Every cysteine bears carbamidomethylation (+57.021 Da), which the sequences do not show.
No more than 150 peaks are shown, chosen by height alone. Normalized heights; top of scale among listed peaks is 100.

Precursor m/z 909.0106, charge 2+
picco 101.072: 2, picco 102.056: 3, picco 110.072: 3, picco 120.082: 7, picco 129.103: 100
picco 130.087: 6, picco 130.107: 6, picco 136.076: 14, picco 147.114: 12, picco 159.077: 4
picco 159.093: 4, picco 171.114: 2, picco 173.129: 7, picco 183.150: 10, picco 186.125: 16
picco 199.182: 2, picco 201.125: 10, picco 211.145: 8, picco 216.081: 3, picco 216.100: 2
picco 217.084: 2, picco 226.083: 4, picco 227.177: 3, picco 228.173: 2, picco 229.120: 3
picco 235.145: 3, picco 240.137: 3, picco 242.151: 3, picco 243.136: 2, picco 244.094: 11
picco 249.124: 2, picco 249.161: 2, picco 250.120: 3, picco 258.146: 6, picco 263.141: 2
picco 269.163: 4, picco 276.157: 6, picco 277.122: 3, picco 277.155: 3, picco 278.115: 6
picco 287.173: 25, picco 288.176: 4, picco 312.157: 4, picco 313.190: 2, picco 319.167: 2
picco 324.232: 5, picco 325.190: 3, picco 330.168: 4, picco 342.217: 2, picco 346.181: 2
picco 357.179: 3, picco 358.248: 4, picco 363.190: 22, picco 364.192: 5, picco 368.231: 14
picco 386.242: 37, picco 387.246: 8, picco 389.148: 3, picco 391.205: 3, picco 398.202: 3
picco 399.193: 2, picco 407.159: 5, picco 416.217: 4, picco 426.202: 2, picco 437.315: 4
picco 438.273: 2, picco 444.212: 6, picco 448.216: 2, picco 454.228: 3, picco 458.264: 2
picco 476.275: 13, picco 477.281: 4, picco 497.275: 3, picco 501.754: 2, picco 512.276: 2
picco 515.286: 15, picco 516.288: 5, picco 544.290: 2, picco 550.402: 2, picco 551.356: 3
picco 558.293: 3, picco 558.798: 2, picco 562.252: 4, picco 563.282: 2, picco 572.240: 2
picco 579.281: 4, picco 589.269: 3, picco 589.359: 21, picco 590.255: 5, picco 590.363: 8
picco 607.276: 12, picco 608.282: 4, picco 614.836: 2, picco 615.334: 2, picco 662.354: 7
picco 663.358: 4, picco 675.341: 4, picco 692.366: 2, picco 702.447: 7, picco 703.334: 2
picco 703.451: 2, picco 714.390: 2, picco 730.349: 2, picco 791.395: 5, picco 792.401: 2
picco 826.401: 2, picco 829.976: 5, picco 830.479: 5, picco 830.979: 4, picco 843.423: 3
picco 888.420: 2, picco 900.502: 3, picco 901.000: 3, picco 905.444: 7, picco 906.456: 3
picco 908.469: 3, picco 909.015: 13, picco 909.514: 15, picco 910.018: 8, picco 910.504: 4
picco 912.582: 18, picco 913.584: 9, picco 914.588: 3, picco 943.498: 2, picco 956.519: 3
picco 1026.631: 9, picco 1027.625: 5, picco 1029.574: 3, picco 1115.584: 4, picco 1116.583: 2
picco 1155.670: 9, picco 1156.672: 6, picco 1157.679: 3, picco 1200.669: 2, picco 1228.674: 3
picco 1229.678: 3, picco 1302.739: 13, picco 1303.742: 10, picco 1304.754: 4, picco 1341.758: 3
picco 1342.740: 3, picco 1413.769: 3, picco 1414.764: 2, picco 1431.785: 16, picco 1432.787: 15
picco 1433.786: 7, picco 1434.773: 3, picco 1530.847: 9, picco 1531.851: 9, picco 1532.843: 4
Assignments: [(102.06, "immonium E"), (120.08, "immonium F"), (129.10, "y1-H2O"), (130.09, "y1-NH3"), (130.11, "y1-H2O isotope"), (147.11, "y1"), (159.08, "b2"), (173.13, "LS-CO internal"), (183.15, "PL-CO internal"), (186.13, "GK internal"), (199.18, "LI-CO internal"), (201.13, "LS internal"), (211.15, "PL internal"), (216.10, "EN-CO internal"), (217.08, "SE internal"), (226.08, "EN-H2O internal"), (227.18, "LI internal"), (228.17, "KV internal"), (229.12, "VE internal"), (244.09, "EN internal"), (249.12, "EF-CO internal"), (258.15, "y2-H2O"), (269.16, "b3-H2O"), (276.16, "y2"), (277.12, "EF internal"), (287.17, "b3"), (288.18, "b3 isotope"), (312.16, "LSE-H2O internal"), (324.23, "PLI internal"), (325.19, "NPL internal"), (330.17, "LSE internal"), (358.25, "a4"), (363.19, "y3"), (364.19, "y3 isotope"), (368.23, "b4-H2O"), (386.24, "b4"), (387.25, "b4 isotope"), (437.32, "PLIL internal"), (438.27, "NPLI internal"), (458.26, "y4-H2O"), (476.28, "y4"), (477.28, "y4 isotope"), (497.28, "b5-H2O"), (501.75, "b9 2+"), (515.29, "b5"), (516.29, "b5 isotope"), (550.40, "PLILL internal"), (558.29, "b10 2+"), (558.80, "b10 2+ isotope"), (589.36, "y5"), (590.36, "y5 isotope"), (614.84, "b11 2+"), (615.33, "b11 2+ isotope"), (662.35, "b6"), (663.36, "b6 isotope"), (702.45, "y6"), (703.45, "y6 isotope"), (791.40, "b7"), (792.40, "b7 isotope"), (829.98, "y14 2+"), (830.48, "y14 2+ isotope"), (830.98, "y14 2+ 2nd isotope"), (888.42, "b8-NH3"), (900.50, "parent-NH3 2+"), (901.00, "parent-NH3 2+ isotope"), (905.44, "b8"), (909.02, "parent 2+"), (909.51, "parent 2+ isotope"), (910.02, "parent 2+ 2nd isotope"), (912.58, "y8"), (913.58, "y8 isotope"), (914.59, "y8 2nd isotope"), (1026.63, "y9"), (1027.63, "y9 isotope"), (1115.58, "b10"), (1116.58, "b10 isotope"), (1155.67, "y10"), (1156.67, "y10 isotope"), (1157.68, "y10 2nd isotope"), (1200.67, "a11"), (1228.67, "b11"), (1229.68, "b11 isotope"), (1302.74, "y11"), (1303.74, "y11 isotope"), (1304.75, "y11 2nd isotope"), (1341.76, "b12"), (1413.77, "y12-H2O"), (1414.76, "y12-H2O isotope"), (1431.79, "y12"), (1432.79, "y12 isotope"), (1433.79, "y12 2nd isotope"), (1530.85, "y13"), (1531.85, "y13 isotope"), (1532.84, "y13 2nd isotope")]
Ranking:
  TGKVEFENPLILLSEK | 0.99
PTMs: none; Calculated mass: 1815.9982 Da; Precursor mass error: +4.6 ppm; Matched intensity: 80%; Backbone bonds with an ion: 14 of 15; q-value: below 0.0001; Protein match: Heat shock protein 60, mitochondrial (HSP60, O74261); Protein positions: 226-241; Organism: Candida albicans; Stretches of unproven order: T1-G2

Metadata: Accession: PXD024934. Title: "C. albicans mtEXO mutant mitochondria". The sample was sourced from Candida albicans. Sample conditions: material: isolated mitochondria; extract: FASP trypsin digest. The enzyme used for digestion was trypsin. Fragmentation: HCD; instrument: LTQ Orbitrap Elite.